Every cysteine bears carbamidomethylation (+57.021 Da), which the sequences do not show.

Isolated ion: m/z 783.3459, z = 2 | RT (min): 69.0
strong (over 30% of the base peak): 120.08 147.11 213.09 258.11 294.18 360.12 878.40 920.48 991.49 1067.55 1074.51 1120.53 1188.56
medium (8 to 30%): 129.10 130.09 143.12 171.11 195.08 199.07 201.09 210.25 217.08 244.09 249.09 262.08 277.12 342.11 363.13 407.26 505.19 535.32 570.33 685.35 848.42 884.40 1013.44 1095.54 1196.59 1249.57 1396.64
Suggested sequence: [+42.0106]-STM[+15.9949]NPEYDYLFK (0.99)
Molecular formula: C71H100N14O24S | Theoretical neutral mass: 1564.6756 Da | Intensity explained: 44% | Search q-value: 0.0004 | Neutral mass: 1564.677 Da | Residues the ladder does not order: S1-M3, P5-E6
Fragment matches: 1074.51 y8 | 120.08 F immonium | 294.18 y2 | 360.12 b3-H2O | 1188.56 y9 | 147.11 y1 | 213.09 b2-H2O | 570.33 y4 | 505.19 internal PEYD | 363.13 internal TM[+15.9949]N | 848.42 y6 | 129.10 y1-H2O | 685.35 y5 | 407.26 y3 | 130.09 y1-NH3
Likely also present: AEGLEFGNDVFQIK, 2+, precursor 783.90. Ions: 201.09 b2 | 258.11 b3 | 535.32 y4 | 920.48 y8 | 1067.55 y9 | 1196.59 y10

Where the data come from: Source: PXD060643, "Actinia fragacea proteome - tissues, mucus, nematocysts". Sample source (organism): Actinia fragacea. Experimental condition: material: nematocysts; extract: SDT buffer protein extract, trypsin digest. Digestion enzyme: trypsin. Mass spectrometer used: Q Exactive HF.